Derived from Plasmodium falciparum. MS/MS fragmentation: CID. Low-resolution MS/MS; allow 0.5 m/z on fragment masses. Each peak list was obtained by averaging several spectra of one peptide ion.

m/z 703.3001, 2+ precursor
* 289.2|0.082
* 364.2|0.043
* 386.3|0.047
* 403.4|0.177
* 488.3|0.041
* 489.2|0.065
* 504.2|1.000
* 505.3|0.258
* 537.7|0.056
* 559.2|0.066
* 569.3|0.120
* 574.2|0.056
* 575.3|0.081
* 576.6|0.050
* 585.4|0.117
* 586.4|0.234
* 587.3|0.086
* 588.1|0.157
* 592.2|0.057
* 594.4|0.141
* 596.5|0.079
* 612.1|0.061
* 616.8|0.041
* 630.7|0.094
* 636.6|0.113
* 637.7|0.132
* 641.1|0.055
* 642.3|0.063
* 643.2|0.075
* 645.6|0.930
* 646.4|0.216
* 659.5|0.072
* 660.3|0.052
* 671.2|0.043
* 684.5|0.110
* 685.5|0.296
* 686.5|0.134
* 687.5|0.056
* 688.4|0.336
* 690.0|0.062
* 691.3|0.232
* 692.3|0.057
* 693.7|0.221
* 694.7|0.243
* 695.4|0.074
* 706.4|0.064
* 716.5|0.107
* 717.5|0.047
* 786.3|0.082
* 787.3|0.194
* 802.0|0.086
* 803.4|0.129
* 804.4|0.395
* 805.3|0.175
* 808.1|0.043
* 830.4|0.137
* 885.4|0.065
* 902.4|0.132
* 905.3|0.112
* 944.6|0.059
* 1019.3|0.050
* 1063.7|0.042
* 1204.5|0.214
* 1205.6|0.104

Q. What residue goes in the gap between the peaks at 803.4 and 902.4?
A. The gap amounts to 99.0; the matching residue is valine (V) at residue mass 99.1.

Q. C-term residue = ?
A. That is arginine (R).

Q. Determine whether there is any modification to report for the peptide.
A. Yes, report phosphorylation on S2.

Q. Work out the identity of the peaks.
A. 289.2 [y2 +NR], 403.4 [y3 +N], 504.2 [y4 +T], 716.5 [y6 +IV], 830.4 [y7 +N], 944.6 [y8 +N], 803.4 [b6], 902.4 [b7 +V], 386.3 [y3-NH3], 585.4 [y5-H2O], 586.4 [y5-NH3], 364.2 [b3-H3PO4], 559.2 [b4-NH3], 592.2 [b5-H3PO4], 786.3 [b6-NH3], 804.4 [b7-H3PO4], 885.4 [b7-NH3], 905.3 [b8-H3PO4], 694.7 [precursor-H2O^2], 505.3 [y4 M+1], 587.3 [y5-NH3 M+1], 717.5 [y6 M+1], 805.3 [b7-H3PO4 M+1]

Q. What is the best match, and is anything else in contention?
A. MS[Phospho]YNNIVTNNR
P(correct): 0.95

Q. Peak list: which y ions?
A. y2, y3, y4, y6, y7 and y8.

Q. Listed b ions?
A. b6 and b7.